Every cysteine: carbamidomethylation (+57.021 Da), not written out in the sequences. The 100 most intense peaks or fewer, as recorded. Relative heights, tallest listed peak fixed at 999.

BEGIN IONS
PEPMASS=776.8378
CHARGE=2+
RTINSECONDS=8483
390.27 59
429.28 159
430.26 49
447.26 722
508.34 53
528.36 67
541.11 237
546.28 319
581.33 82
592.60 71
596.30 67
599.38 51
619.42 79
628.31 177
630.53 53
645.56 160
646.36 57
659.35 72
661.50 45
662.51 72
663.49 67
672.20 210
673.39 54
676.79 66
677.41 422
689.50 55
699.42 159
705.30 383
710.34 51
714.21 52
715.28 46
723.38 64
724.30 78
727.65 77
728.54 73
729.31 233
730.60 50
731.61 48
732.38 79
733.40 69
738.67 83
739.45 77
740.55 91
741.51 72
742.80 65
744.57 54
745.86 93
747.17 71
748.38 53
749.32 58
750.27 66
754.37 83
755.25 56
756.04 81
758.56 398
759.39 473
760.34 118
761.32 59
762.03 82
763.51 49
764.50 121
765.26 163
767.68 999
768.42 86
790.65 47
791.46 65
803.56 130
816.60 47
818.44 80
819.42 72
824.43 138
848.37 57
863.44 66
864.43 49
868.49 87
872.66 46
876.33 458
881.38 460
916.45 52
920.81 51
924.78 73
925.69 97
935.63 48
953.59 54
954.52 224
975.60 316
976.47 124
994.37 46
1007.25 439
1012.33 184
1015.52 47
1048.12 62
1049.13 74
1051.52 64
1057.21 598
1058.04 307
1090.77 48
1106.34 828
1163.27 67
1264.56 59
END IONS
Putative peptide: (-17.03)-QWAGDMGFMVGTNR 0.99
PTMs: cyclisation to pyroglutamate on the N-terminus | Backbone bonds with an ion: 9 of 13 | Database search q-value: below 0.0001 | Protein match: Mammalian ependymin-related protein 1 (CGI_10023805, K1QKU3) | Measured neutral mass: 1551.661 Da | Order not shown by the fragments: Q1-W2, A3-D5, N13-R14
Peaks accounted for: 390.27 [y3]; 429.28 [y4-H2O]; 447.26 [y4]; 528.36 [y5-H2O]; 541.11 [b5]; 546.28 [y5]; 628.31 [y12 2+]; 659.35 [y6-H2O]; 672.20 [b6]; 673.39 [b6 M+1]; 677.41 [y6]; 729.31 [b7]; 767.68 [parent-H2O 2+]; 824.43 [y7]; 863.44 [y8-H2O]; 876.33 [b8]; 881.38 [y8]; 994.37 [y9-H2O]; 1007.25 [b9]; 1012.33 [y9]; 1106.34 [b10]; 1264.56 [b12]

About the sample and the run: The origin of the sample is Magallana gigas. The sample: material: gill mitochondria; extract: phosphoprotein-enriched mitochondrial proteins. The protease here was trypsin. Fragmented by CID. Fragment masses are of low resolution, good to about 0.5 m/z.